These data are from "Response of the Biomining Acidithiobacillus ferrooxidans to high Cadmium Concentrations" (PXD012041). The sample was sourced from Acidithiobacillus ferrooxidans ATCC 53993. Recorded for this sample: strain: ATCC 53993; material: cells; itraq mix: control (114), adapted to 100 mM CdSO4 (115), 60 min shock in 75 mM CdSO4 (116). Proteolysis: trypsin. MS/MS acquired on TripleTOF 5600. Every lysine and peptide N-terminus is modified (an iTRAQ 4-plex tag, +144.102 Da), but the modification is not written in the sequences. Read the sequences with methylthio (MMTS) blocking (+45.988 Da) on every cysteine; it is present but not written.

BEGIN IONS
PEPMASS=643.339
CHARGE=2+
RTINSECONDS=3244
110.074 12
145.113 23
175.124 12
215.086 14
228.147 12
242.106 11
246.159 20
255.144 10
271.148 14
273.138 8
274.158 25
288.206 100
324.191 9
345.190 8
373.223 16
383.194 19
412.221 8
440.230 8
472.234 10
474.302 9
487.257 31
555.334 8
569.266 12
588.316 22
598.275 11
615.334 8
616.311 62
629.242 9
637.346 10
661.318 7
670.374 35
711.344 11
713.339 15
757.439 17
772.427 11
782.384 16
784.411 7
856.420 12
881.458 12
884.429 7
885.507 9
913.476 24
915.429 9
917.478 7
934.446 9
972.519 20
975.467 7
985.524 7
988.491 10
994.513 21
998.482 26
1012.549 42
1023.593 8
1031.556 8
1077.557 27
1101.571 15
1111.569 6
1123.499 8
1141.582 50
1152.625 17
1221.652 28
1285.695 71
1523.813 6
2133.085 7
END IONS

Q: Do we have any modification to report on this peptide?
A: No modification to report.

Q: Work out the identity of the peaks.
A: y2 +IR (288.206), y9 (913.476), y10 +V (1012.549), b2 +EV (373.223), b4 +GG (487.257), b5 +E (616.311), b9 (998.482), b10 +I (1111.569), y5-H2O (555.334), y10-H2O (994.513), a1 (246.159), a5 (588.316), parent (1285.695), GEPV internal (383.194)

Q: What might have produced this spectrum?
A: EVGGEPVADIR - 0.99

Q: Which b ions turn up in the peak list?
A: b2, b4, b5, b9 and b10.

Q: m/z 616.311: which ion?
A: m/z 616.311 is identified as b5, representing the first 5 residues (EVGGE), charge 1+.

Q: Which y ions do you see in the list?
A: y2, y9 and y10.

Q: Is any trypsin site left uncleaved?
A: No site was missed.